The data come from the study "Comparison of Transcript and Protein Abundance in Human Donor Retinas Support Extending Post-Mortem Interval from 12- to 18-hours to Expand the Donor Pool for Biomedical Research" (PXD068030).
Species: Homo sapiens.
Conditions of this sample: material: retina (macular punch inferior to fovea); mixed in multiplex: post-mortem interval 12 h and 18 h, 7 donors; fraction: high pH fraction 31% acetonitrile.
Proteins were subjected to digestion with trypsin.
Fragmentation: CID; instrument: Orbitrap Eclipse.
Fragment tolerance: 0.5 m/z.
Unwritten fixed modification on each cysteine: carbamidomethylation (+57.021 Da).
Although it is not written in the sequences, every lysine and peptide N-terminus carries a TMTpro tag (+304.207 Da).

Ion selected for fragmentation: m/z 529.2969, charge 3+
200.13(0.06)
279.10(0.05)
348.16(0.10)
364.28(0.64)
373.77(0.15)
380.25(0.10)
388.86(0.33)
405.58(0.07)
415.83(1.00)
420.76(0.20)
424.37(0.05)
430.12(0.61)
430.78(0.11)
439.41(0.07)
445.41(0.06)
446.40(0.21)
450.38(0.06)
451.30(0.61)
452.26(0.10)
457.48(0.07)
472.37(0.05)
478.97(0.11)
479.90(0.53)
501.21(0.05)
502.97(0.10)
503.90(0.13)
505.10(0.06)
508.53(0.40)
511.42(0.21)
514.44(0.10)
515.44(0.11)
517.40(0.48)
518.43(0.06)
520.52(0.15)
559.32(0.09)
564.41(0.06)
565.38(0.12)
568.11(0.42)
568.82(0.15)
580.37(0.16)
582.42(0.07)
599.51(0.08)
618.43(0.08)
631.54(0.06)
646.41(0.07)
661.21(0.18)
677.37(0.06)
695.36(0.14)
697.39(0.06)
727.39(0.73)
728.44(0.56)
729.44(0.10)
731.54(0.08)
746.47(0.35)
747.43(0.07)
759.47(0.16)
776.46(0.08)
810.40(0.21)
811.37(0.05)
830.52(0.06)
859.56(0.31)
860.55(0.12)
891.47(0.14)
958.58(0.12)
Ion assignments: y1 (451.30), y4 2+ (430.12), y6 2+ or b6 2+ (568.11), y5 2+ (511.42), b4 2+ (446.40), y4-H2O 2+ (420.76), y2 (580.37), b4 (891.47), y3 (695.36), b5 2+ (503.90), b2 (565.38), y3 2+ (348.16), y3-H2O (677.37), a1 (424.37)
Best hit: FLYYDEK (almost certain)
Modified residues: only the fixed ones
Precursor error: +0.2 ppm
Share of listed intensity explained: 26%
Bonds covered: 5 of 6